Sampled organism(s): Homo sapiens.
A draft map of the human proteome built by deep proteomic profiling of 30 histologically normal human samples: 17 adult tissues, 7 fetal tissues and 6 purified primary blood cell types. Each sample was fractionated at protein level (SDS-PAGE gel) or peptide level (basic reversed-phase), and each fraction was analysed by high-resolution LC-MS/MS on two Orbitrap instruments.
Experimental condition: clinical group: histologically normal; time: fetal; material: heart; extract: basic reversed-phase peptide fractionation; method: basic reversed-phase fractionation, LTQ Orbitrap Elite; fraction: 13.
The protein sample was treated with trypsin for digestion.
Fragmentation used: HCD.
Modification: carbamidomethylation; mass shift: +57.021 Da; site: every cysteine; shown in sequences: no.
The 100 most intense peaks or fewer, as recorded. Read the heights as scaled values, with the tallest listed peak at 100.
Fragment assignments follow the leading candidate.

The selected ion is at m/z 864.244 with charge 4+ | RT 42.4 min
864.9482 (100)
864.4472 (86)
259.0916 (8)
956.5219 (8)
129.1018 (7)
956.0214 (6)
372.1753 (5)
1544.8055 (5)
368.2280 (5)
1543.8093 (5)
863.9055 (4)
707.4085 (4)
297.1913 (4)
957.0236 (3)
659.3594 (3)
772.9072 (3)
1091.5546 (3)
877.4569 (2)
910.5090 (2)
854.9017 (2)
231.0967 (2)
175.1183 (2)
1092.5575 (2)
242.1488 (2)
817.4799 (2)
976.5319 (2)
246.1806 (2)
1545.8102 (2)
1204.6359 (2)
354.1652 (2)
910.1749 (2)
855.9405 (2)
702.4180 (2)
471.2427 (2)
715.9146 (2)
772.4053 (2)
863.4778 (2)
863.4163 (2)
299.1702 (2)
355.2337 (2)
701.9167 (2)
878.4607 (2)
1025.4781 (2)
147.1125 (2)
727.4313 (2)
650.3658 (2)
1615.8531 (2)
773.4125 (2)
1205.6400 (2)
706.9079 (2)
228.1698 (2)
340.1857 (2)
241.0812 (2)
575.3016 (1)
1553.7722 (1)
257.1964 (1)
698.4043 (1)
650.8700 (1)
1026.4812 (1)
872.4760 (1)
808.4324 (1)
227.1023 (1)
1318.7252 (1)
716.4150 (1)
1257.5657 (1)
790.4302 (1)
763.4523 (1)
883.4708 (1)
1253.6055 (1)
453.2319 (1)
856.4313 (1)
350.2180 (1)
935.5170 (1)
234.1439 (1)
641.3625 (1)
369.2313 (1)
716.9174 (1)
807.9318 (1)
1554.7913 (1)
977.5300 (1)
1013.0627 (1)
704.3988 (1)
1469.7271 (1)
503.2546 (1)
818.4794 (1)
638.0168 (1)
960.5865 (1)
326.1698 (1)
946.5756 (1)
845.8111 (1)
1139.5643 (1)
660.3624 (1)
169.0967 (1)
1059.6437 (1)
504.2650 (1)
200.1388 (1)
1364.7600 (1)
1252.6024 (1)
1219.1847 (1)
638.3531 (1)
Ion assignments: 147.1125: y(1), 246.1806: y(2), 504.2650: y(4), 575.3016: y(5), 790.4302: y(7), 877.4569: y(8), 976.5319: y(9), 1091.5546: y(10), 1204.6359: y(11), 659.3594: y(12)^2, 1543.8093: y(14), 772.4053: y(14)^2, 807.9318: y(15)^2, 956.0214: y(18)^2, 259.0916: b(2), 372.1753: b(3), 471.2427: b(4), 727.4313: b(6), 715.9146: b(13)^2, 129.1018: y(1)-H2O, 228.1698: y(2)-H2O, 241.0812: b(2)-H2O, 354.1652: b(3)-H2O, 453.2319: b(4)-H2O, 650.3658: b(12)-H2O^2, 706.9079: b(13)-H2O^2, 707.4085: b(13)-NH3^2, 763.4523: b(14)-H2O^2, 231.0967: a(2), 169.0967: PA internal, 200.1388: AK internal, 227.1023: PE internal, 257.1964: KK internal, 297.1913: PAK internal, 340.1857: PEI internal, 368.2280: PAKA internal, 369.2313: PAKA internal isotope, 650.8700: b(12)-H2O^2 isotope, 716.4150: b(13)^2 isotope, 716.9174: b(13)^2 2nd isotope, 772.9072: y(14)^2 isotope, 773.4125: y(14)^2 2nd isotope, 808.4324: y(15)^2 isotope, 878.4607: y(8) isotope, 956.5219: y(18)^2 isotope, 957.0236: y(18)^2 2nd isotope, 977.5300: y(9) isotope, 1092.5575: y(10) isotope, 1205.6400: y(11) isotope, 1544.8055: y(14) isotope, 1545.8102: y(14) 2nd isotope
Best hit: EEIVKKPPPPTTLIPAKAPEIIDVSSKAEEVK
Conf.: almost certain
Modifications: none | Chemical formula: C157H265N37O49 | Calculated monoisotopic mass: 3452.9382 Da | Share of listed intensity explained: 34% | Source protein: Titin (TTN, Q8WZ42) | Precursor neutral mass: 3452.947 Da | Order not shown by the fragments: P7-L13, P15-K17, P19-E20, S26-K27